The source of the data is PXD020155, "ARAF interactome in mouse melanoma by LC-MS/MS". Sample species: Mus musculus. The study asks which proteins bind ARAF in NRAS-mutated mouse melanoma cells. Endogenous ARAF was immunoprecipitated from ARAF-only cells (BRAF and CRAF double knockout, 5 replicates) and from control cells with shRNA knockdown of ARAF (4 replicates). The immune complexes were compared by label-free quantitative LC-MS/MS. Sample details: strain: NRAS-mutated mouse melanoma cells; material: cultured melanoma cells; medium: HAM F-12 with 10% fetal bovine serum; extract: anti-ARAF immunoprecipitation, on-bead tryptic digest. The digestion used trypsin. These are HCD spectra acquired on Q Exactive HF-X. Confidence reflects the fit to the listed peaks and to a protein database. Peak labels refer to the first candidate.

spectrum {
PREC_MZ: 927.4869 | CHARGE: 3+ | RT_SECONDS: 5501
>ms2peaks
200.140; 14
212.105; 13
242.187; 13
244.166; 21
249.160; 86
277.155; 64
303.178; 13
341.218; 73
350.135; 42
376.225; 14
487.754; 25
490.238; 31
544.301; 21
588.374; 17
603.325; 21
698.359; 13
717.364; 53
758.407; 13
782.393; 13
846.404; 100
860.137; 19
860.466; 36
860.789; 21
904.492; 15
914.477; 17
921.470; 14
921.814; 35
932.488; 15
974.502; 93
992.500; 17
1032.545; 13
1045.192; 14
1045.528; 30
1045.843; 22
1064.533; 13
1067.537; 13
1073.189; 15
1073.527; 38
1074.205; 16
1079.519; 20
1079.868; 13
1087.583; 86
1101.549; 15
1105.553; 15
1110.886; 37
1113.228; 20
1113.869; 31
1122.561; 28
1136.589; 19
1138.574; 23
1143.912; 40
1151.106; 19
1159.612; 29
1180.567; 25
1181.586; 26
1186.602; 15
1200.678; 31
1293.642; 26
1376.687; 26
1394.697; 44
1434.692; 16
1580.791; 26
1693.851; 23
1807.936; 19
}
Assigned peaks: y5+ = 490.24; y6+ = 603.33; y7+ = 717.36; y8+ = 846.40; y9+ = 974.50; y9++ = 487.75; y10+ = 1087.58; y10++ = 544.30; y11+ = 1200.68; y20++ = 1159.61; y22+++ = 860.14; b3+ = 350.14; b10+ = 1180.57; b11+ = 1293.64; b12+ = 1394.70; b13+ = 1580.79; b14+ = 1693.85; b17++ = 1032.55; y20-NH3++ = 1151.11; b12-H2O+ = 1376.69; b13-NH3++ = 782.39; precursor-H2O+++ = 921.47; precursor-NH3+++ = 921.81; int LK = 242.19; y22+++ isotope = 860.47
Putative IDs:
1) SDFIPYRDSVLTWLLKENLGGNSR - high
Matched intensity: 48% | Protein's organism: Mus musculus | Order not shown by the fragments: S1-D2, P5-V10, G20-R24